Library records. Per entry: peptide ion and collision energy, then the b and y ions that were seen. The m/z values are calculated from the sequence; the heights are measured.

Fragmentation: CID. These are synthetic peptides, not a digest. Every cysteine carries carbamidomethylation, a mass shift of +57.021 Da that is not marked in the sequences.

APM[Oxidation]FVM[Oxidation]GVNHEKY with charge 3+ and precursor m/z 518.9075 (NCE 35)
169.097 6 b2
182.081 24 y1
310.176 12 y2
423.709 6 y7^2
439.219 12 y3
463.201 94 b4
546.761 41 y9^2
562.269 18 b5
576.278 12 y4
620.295 71 y10^2
623.273 12 b11^2
687.321 53 b12^2
690.321 29 y5
693.813 100 y11^2
709.305 12 b6
742.339 29 y12^2
766.326 18 b7
846.410 12 y7

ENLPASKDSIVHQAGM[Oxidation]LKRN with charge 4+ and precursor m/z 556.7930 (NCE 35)
226.464 2 y5^3
244.093 3 b2
339.192 3 y5^2
357.522 8 y9^3
390.545 5 y10^3
403.221 2 y7^2
457.250 22 y12^3
467.250 2 y8^2
516.599 2 b15^3
525.267 6 b5
528.272 22 b10^2
530.341 5 y4
535.780 11 y9^2
538.291 3 y14^3
567.302 6 y15^3
585.314 7 y10^2
590.981 6 y16^3
623.332 100 y17^3
641.856 2 y11^2
661.026 13 y18^3
685.372 3 y12^2
698.037 5 b19^3
699.041 11 y19^3
734.398 4 y6
742.886 2 y13^2
850.449 2 y15^2
855.421 2 b8

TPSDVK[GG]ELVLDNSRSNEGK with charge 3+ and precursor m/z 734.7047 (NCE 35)
286.140 3 b3
333.177 3 y3
345.680 3 y6^2
371.690 5 b6^2
389.196 3 y7^2
401.167 10 b4
446.218 40 y8^2
447.220 5 y4
492.753 5 b8^2
500.235 12 b5
503.731 10 y9^2
534.252 10 y5
542.288 10 b9^2
560.273 33 y10^2
598.830 5 b10^2
609.807 18 y11^2
656.343 20 b11^2
666.349 35 y12^2
690.353 18 y6
713.365 18 b12^2
742.373 8 b6
756.881 5 b13^2
777.385 8 y7
834.931 5 b14^2
851.940 100 y14^2
871.416 10 b7
878.447 5 b15^2
891.428 23 y8
901.474 75 y15^2
935.469 8 b16^2
958.987 78 y16^2
984.500 15 b8
999.990 30 b17^2
1002.503 63 y17^2
1006.455 20 y9
1028.501 15 b18^2
1051.030 8 y18^2
1083.568 8 b9
1119.539 15 y10
1218.607 5 y11
1311.679 8 b11

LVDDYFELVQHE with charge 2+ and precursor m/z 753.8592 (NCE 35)
213.160 2 b2
285.119 30 y2
328.187 9 b3
377.690 3 y6^2
413.178 21 y3
443.214 14 b4
451.224 1 y7^2
512.246 98 y4
532.756 4 y8^2
590.269 4 y9^2
606.277 32 b5
625.330 63 y5
647.783 8 y10^2
680.333 97 b11^2
697.317 9 y11^2
882.388 40 b7
901.441 100 y7
995.472 72 b8
1064.505 32 y8
1094.540 43 b9
1179.532 20 y9
1222.599 14 b10
1294.559 98 y10
1359.658 2 b11
1393.627 3 y11

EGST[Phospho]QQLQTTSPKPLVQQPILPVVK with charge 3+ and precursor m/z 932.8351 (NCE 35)
383.265 5 y7^2
442.302 23 y4
447.295 2 y8^2
455.117 2 b4
511.324 4 y9^2
555.386 9 y5
560.858 4 y10^2
583.176 3 b5
617.400 2 y11^2
665.926 14 y12^2
668.471 4 y6
711.234 3 b6
729.974 17 y13^2
733.830 2 b13^2
765.523 74 y7
778.500 61 y14^2
782.356 1 b14^2
822.016 100 y15^2
824.319 7 b7
838.898 10 b15^2
872.540 45 y16^2
888.432 18 b16^2
893.582 16 y8
923.064 46 y17^2
952.377 8 b8
987.093 35 y18^2
1016.491 4 b18^2
1021.640 95 y9
1043.635 78 y19^2
1053.425 3 b9
1107.665 63 y20^2
1120.709 10 y10
1121.559 6 b20^2
1154.473 4 b10
1171.694 78 y21^2
1233.793 2 y11
1241.505 2 b11
1305.717 1 y23^2
1325.696 2 b24^2
1330.846 18 y12
1334.228 1 y24^2
1338.557 2 b12
1466.652 2 b13
1555.993 1 y14
1643.025 2 y15

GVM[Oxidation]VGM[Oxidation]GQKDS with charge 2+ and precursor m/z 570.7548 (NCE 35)
221.077 5 y2
304.133 25 b3
341.147 1 y6^2
349.172 17 y3
403.201 18 b4
419.192 2 y8^2
460.222 14 b5
477.230 4 y4
492.710 83 y9^2
518.234 100 b10^2
534.252 20 y5
542.244 27 y10^2
607.258 11 b6
664.279 2 b7
681.287 7 y6
738.309 43 y7
792.338 21 b8
837.377 30 y8
920.433 16 b9
984.412 11 y9

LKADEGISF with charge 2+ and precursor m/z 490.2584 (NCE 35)
166.086 27 y1
242.186 10 b2
253.118 73 y2
313.223 1 b3
366.202 1 y3
407.719 7 b8^2
423.224 7 y4
428.250 6 b4
552.266 4 y5
557.293 12 b5
614.314 3 b6
667.293 2 y6
727.398 100 b7
738.330 17 y7
814.430 43 b8
866.425 2 y8

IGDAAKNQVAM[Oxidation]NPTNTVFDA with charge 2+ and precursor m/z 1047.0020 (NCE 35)
352.150 3 y3
357.177 5 b4
428.214 2 b5
451.219 8 y4
484.762 2 b10^2
552.266 5 y5
556.309 3 b6
558.279 5 b11^2
663.827 2 b13^2
666.309 5 y6
670.352 6 b7
767.357 11 y7
771.372 6 b15^2
798.410 21 b8
821.896 15 b16^2
833.399 10 y15^2
864.410 44 y8
868.917 11 y16^2
871.431 26 b17^2
897.479 52 b9
904.436 8 y17^2
944.965 40 b18^2
961.949 18 y18^2
968.516 37 b10
978.453 35 y9
990.460 34 y19^2
1002.478 100 b19^2
1115.551 42 b11
1125.488 16 y10
1196.525 47 y11
1229.594 69 b12
1295.594 23 y12
1326.647 10 b13
1423.652 11 y13
1427.695 8 b14
1537.695 13 y14
1541.738 16 b15
1642.785 3 b16
1665.790 5 y15
1736.827 3 y16

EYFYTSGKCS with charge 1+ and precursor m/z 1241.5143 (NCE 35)
394.175 9 y3
440.182 4 b3
451.197 12 y4
538.229 24 y5
603.245 3 b4
639.277 25 y6
704.293 7 b5
791.325 6 b6
802.340 33 y7
848.346 13 b7
949.408 31 y8
976.441 24 b8
1112.472 20 y9
1136.472 100 b9

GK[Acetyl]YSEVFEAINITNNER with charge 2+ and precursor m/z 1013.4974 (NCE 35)
391.198 4 b3
418.204 6 y3
478.230 1 b4
527.248 1 b9^2
532.247 21 y4
587.297 1 y10^2
607.272 3 b5
633.295 68 y5
640.812 2 b11^2
660.831 1 y11^2
697.354 1 b12^2
706.341 10 b6
710.365 5 y12^2
746.379 19 y6
747.877 2 b13^2
774.886 2 y13^2
818.402 6 y14^2
853.409 12 b7
860.422 100 y7
861.920 9 b15^2
899.934 7 y15^2
926.442 2 b16^2
973.506 36 y8
982.452 30 b8
1044.543 32 y9
1053.489 15 b9
1166.573 42 b10
1173.586 19 y10
1280.616 8 b11
1320.654 34 y11
1393.700 37 b12
1419.723 12 y12
1494.747 13 b13
1548.765 2 y13
1608.790 4 b14
1635.797 5 y14
1722.833 3 b15
1798.861 2 y15
1851.876 4 b16

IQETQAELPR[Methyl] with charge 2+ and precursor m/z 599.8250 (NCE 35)
189.135 4 y1
242.150 28 b2
286.187 43 y2
371.193 18 b3
399.271 44 y3
472.240 8 b4
479.254 1 y8^2
528.314 23 y4
543.283 16 y9^2
671.336 11 b6
727.410 18 y6
800.378 17 b7
828.457 40 y7
913.463 36 b8
957.500 100 y8
1010.515 2 b9